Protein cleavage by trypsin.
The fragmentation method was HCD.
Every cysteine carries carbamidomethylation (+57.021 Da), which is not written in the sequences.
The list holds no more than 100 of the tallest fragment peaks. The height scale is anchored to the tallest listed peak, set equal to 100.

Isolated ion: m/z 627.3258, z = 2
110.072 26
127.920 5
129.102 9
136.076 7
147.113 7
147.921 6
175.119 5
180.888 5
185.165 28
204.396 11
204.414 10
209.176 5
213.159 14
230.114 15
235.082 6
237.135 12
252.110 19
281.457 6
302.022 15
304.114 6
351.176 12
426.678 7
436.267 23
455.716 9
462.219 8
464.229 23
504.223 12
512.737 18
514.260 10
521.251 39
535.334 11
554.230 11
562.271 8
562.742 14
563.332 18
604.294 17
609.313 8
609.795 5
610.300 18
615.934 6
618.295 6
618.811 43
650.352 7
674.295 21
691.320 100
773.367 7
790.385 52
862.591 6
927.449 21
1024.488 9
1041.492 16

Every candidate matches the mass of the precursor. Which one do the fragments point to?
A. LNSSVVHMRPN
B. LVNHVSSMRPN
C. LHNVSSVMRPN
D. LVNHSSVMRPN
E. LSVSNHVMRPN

B fits best.

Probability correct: 0.99
What each peak is: [(110.072, "immonium H"), (185.165, "a2+"), (213.159, "b2+"), (230.114, "y2+"), (237.135, "int HV"), (252.110, "int NH"), (351.176, "int VNH"), (455.716, "y8-NH3++"), (464.229, "y8++"), (512.737, "y9-NH3++"), (521.251, "y9++"), (535.334, "a5+"), (562.271, "y10-NH3++"), (563.332, "b5+"), (604.294, "y5+"), (618.811, "precursor-NH3++"), (674.295, "y6-NH3+"), (691.320, "y6+"), (773.367, "y7-NH3+"), (790.385, "y7+"), (927.449, "y8+"), (1041.492, "y9+")]